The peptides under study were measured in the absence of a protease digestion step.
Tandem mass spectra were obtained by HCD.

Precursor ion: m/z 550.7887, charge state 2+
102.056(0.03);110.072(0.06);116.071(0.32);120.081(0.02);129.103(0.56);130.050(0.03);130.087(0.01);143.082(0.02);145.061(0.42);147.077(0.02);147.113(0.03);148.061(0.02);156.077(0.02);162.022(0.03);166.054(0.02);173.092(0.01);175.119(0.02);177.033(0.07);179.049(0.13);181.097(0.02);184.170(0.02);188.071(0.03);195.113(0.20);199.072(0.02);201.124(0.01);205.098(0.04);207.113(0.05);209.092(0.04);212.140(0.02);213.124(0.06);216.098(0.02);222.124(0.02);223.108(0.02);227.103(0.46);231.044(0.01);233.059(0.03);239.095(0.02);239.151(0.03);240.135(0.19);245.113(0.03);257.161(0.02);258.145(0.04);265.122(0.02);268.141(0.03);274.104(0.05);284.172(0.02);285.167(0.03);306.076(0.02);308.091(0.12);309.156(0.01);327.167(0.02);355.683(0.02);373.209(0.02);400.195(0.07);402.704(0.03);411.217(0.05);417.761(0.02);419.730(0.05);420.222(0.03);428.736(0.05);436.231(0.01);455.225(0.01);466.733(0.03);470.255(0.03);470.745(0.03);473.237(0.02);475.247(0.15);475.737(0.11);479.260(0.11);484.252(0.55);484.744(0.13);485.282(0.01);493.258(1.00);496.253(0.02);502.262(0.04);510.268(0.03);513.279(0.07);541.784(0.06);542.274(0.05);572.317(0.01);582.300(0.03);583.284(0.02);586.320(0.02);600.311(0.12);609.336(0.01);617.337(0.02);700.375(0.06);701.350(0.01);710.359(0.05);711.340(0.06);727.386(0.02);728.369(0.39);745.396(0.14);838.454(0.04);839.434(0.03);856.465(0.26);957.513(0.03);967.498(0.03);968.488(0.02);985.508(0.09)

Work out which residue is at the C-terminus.
Proline [P].

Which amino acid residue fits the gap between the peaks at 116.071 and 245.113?
They sit 129.042 apart, and that matches glutamate (E) (residue mass 129.043).

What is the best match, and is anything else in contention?
QRDLSQKEP [0.99]

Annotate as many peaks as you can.
mz,ion
493.258,b(8)^2
484.252,b(8)-18^2
227.103,y(2)-18
728.369,b(6)
116.071,y(1)
856.465,b(7)
240.135,int KE-18
484.744,b(8)-17^2
600.311,b(5)
985.508,b(8)
513.279,b(4)
400.195,b(3)
541.784,prec-18^2
700.375,a(6)
711.340,b(6)-17
428.736,b(7)^2
542.274,prec-17^2
419.730,b(7)-18^2
710.359,b(6)-18
838.454,b(7)-18
258.145,int KE
420.222,b(7)-17^2
285.167,b(2)
582.300,b(5)-18
245.113,y(2)
102.056,immonium E
268.141,b(2)-17
967.498,b(8)-18
839.434,b(7)-17
957.513,a(8)
583.284,b(5)-17
373.209,y(3)
355.683,b(6)-18^2
473.237,int SQKE
496.253,b(4)-17
216.098,int SQ
257.161,int QK
968.488,b(8)-17
485.282,a(4)
201.124,int LS
572.317,a(5)

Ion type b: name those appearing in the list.
b2, b3, b4, b5, b6, b7 and b8.